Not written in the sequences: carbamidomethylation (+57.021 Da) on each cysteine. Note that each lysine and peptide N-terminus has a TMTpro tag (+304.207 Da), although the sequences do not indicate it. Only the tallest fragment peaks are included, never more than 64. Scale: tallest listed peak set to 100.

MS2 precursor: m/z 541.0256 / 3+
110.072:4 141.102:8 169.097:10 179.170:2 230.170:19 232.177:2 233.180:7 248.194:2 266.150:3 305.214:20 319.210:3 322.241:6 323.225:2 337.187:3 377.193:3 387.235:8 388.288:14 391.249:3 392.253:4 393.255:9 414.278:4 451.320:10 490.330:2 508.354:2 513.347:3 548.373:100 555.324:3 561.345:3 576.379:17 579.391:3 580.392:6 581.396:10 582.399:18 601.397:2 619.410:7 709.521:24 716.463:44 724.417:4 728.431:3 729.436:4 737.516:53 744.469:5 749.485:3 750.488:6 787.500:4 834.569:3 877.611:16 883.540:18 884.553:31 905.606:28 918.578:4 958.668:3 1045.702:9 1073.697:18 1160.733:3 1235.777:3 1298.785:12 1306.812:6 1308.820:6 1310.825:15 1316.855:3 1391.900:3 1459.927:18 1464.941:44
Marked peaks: 451.320: y1 +K; 548.373: y2 +P; 619.410: y3 +A; 716.463: y4 +P; 787.500: y5 +A; 884.553: y6 +P; 737.516: b1 +K; 834.569: b2 +P; 905.606: b3 +A; 1073.697: b5 +PA; 601.397: y3-H2O; 709.521: a1; 877.611: a3; 1045.702: a5; 141.102: internal PA-CO; 169.097: internal PA; 266.150: internal PAP; 337.187: internal PAPA; 305.214: tag ion
Best match: KPAPAPK
Certainty: 0.99
PTMs: only the fixed ones
Molecular formula: C57[13C]21H132N12[15N]6O17
Calculated mass: 1620.0544 Da
Intensity explained: 55%
Cleavages seen: 6 of 6
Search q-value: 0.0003
Species: Python bivittatus
Order taken from the database: none

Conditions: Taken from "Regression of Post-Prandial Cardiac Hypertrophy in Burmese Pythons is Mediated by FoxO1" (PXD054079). Source species: Python bivittatus. Sample details: material: heart ventricle tissue; mixed: pooled feeding timepoints (TMT multiplex). Proteolytic enzyme: trypsin. Measured on Q Exactive HF-X. Charge deconvolution was applied to those fragments whose charge was readable.